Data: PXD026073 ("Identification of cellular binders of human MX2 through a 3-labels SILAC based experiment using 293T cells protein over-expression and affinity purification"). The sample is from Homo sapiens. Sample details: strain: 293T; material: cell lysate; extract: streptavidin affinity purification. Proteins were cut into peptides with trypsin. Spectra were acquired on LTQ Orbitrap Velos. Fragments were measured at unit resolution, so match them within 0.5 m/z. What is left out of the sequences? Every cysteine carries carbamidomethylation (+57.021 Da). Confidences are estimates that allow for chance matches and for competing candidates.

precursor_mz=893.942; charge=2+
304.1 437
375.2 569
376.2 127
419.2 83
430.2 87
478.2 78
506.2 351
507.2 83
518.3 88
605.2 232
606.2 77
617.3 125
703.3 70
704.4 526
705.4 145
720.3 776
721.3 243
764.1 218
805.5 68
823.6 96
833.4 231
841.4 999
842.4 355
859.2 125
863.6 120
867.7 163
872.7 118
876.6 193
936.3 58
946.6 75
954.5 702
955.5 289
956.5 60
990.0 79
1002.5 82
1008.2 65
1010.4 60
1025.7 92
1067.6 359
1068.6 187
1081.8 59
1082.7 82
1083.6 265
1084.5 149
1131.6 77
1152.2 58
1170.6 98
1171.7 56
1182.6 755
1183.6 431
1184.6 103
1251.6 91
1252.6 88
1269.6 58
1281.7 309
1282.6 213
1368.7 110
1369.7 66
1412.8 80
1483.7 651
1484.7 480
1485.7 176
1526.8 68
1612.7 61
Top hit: (+26)-AYNMVDIIHSVVDER
Confidence in the match: highly likely
Alternative assignments: none found
Mods: an acetaldehyde adduct on the N-terminus | Bond coverage: 13 of 14 | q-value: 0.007 | Protein match: Propionyl-CoA carboxylase beta chain, mitochondrial (PCCB, P05166) | Taxon: Homo sapiens | Measured neutral mass: 1785.869 Da | Order not fixed by the main ion series: A1-Y2
Peak labels:
304.1 437 y2
375.2 569 b3
376.2 127 b3 isotope
419.2 83 y3
430.2 87 none
478.2 78 a4
506.2 351 b4
507.2 83 b4 isotope
518.3 88 y4
605.2 232 b5
606.2 77 b5 isotope
617.3 125 y5
703.3 70 b6-NH3
704.4 526 y6
705.4 145 y6 isotope
720.3 776 b6
721.3 243 b6 isotope
764.1 218 y13(2+)
805.5 68 a7
823.6 96 none
833.4 231 b7
841.4 999 y7
842.4 355 y7 isotope
859.2 125 none
863.6 120 none
867.7 163 none
872.7 118 none
876.6 193 none
936.3 58 y8-H2O
946.6 75 b8
954.5 702 y8
955.5 289 y8 isotope
956.5 60 none
990.0 79 none
1002.5 82 none
1008.2 65 none
1010.4 60 none
1025.7 92 none
1067.6 359 y9
1068.6 187 y9 isotope
1081.8 59 none
1082.7 82 none
1083.6 265 b9
1084.5 149 b9 isotope
1131.6 77 none
1152.2 58 none
1170.6 98 b10
1171.7 56 b10 isotope
1182.6 755 y10
1183.6 431 y10 isotope
1184.6 103 none
1251.6 91 b11-H2O
1252.6 88 none
1269.6 58 b11
1281.7 309 y11
1282.6 213 y11 isotope
1368.7 110 b12
1369.7 66 b12 isotope
1412.8 80 y12
1483.7 651 b13
1484.7 480 b13 isotope
1485.7 176 none
1526.8 68 y13
1612.7 61 b14